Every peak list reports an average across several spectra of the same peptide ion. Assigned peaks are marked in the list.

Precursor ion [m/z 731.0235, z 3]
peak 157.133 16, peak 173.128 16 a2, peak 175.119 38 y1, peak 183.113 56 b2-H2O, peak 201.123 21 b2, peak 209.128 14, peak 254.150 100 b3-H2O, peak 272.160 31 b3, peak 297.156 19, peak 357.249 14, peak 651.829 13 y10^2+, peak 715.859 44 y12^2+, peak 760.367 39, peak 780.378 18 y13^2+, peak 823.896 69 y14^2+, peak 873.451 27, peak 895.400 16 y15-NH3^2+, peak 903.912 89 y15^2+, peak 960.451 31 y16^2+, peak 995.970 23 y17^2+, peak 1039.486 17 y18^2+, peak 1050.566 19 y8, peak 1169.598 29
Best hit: LSALC[Carbamidomethyl]SEGAHDQVYETVRR
Probability: 0.99
Modified residues: carbamidomethylation on C5
Formula: C91H147N29O32S
Backbone bonds with an ion: 10 of 18
Species: Escherichia coli

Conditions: Sample: Escherichia coli. How were the ions fragmented? By HCD.